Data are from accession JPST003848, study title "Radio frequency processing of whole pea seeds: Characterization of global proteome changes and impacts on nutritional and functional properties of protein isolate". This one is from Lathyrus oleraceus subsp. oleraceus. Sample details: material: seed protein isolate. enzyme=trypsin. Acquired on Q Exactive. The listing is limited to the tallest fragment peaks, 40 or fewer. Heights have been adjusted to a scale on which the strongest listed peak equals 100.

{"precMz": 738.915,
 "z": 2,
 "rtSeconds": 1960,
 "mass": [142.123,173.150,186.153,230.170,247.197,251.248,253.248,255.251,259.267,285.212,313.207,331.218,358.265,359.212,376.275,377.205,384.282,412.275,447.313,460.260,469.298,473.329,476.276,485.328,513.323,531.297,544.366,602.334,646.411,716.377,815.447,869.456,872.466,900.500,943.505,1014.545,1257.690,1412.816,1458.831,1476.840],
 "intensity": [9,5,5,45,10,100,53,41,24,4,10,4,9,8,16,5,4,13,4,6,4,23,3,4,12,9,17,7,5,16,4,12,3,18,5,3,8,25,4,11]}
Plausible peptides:
* (+229.16)-M(+15.99)VTPGSDAPK(+229.16) (75%)
Measured neutral mass: 1475.815 Da
Ions assigned:
ion	m/z
intact tag	230.170
y1-H2O	358.265
y1	376.275
b1	377.205
b2-CH4SO	412.275
y2	473.329
b2	476.276
b3-CH4SO	513.323
y3	544.366
b7-CH4SO	869.456
y7	900.500